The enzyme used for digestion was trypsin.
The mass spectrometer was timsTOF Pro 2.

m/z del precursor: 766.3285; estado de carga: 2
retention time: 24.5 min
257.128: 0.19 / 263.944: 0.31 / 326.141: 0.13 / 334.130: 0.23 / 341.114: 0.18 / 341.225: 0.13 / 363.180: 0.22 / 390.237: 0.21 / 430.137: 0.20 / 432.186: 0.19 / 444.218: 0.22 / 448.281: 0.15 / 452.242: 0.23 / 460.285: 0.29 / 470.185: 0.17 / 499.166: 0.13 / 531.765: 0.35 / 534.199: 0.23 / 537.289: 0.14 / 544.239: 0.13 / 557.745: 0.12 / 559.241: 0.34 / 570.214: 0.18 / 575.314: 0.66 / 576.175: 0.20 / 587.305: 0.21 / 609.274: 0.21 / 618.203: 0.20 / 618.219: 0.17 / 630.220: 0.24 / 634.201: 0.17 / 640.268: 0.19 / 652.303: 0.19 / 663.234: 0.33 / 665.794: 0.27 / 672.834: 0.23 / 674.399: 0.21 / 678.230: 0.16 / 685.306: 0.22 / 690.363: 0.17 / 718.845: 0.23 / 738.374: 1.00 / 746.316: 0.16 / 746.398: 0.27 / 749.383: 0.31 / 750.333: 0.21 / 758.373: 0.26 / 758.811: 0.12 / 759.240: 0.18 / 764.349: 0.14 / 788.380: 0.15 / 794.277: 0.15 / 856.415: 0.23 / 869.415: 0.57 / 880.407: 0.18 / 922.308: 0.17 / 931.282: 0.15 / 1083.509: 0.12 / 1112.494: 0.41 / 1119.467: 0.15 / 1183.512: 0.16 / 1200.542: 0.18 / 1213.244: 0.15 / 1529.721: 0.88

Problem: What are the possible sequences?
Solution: SGGMSNEMYN(deam)TIAR (very high, 98%)

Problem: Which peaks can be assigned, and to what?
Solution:
| m/z | ion |
|---|---|
| 460.29 | y4 |
| 575.31 | y5 |
| 738.37 | y6 |
| 869.42 | y7 |
| 1112.49 | y9 |
| 665.79 | y11^2 |
| 534.20 | b6 |
| 663.23 | b7 |
| 794.28 | b8 |
| 341.23 | y3-H2O |
| 685.31 | y12-H2O^2 |

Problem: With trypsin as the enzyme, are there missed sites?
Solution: No missed cleavages.

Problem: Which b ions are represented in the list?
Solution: b6, b7 and b8.

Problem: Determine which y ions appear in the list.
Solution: y4, y5, y6, y7, y9 and y11.

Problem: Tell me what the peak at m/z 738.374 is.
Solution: That's y6 at m/z 738.374, in other words the last 6 residues (YNTIAR), charge 1+.